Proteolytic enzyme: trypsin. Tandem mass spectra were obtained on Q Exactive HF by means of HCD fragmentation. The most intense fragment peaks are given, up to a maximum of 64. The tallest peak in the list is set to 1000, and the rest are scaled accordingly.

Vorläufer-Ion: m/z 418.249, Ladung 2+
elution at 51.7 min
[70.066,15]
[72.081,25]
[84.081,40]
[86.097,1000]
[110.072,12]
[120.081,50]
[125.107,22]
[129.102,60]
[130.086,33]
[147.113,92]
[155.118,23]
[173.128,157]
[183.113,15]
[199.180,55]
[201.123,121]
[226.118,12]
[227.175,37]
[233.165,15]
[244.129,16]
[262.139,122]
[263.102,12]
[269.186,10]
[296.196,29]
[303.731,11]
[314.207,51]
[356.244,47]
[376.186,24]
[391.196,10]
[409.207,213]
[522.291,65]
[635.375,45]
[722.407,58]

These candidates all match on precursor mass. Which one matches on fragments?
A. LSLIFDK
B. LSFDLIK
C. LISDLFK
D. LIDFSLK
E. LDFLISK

A
b and y ions matched: 8 for A, 4 for B, 5 for C, 3 for D and 3 for E.

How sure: almost certain, 99%
Peak annotations: 86.097 [immonium L/I] | 409.207 [y3] | 173.128 [a2] | 262.139 [y2] | 201.123 [b2] | 147.113 [y1] | 522.291 [y4] | 129.102 [y1-H2O] | 722.407 [y6] | 199.180 [internal-LI-CO] | 314.207 [b3] | 120.081 [immonium F] | 635.375 [y5] | 84.081 [immonium K-NH3] | 227.175 [internal-LI] | 130.086 [y1-NH3] | 296.196 [b3-H2O] | 376.186 [internal-IFD] | 244.129 [y2-H2O] | 183.113 [b2-H2O] | 263.102 [internal-FD] | 391.196 [y3-H2O]